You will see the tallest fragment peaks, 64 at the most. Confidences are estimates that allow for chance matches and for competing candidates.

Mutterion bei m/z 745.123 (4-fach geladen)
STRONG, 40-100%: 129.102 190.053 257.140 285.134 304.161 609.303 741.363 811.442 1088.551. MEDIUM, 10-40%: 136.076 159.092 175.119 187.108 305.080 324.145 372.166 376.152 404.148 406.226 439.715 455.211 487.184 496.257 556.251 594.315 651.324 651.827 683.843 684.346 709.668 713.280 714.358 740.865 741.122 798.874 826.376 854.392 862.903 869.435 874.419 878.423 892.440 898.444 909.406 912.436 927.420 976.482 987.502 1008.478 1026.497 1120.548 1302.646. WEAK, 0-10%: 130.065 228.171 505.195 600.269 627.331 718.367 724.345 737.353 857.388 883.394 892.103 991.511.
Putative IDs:
  HFSPEDLTVKVQDDFVEIHGKHN[Deamidated]ER | 99%
Molecular formula: C131H197N37O43 | Theoretical neutral mass: 2976.4366 Da | Share of listed intensity explained: 57% | Species: Homo sapiens | Neutral mass: 2976.463 Da
Annotated peaks:
175.12 → y(1)
228.17 → int VK
257.14 → a(2)
285.13 → b(2)
304.16 → y(2)
372.17 → b(3)
439.72 → y(7)²⁺
455.21 → b(8)-H2O²⁺
496.26 → y(8)²⁺
556.25 → y(4)
627.33 → b(11)²⁺
651.32 → y(16)³⁺
683.84 → y(11)²⁺
684.35 → y(5)
740.87 → precursor-NH3⁴⁺
741.12 → precursor-NH3⁴⁺+i
741.36 → y(6)
798.87 → y(13)²⁺
826.38 → b(7)
854.39 → y(14)-NH3²⁺
862.90 → y(14)²⁺
869.44 → y(22)³⁺
878.42 → y(7)
892.10 → b(23)³⁺
892.44 → b(23)³⁺+i
898.44 → y(23)³⁺
909.41 → b(8)-H2O
912.44 → y(15)²⁺
927.42 → b(8)
976.48 → y(16)²⁺
991.51 → y(8)
1008.48 → b(9)-H2O
1026.50 → b(9)
1120.55 → y(9)

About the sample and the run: The sample material stems from Homo sapiens. Proteolytic enzyme: trypsin. How were the spectra acquired? On Q Exactive, using HCD.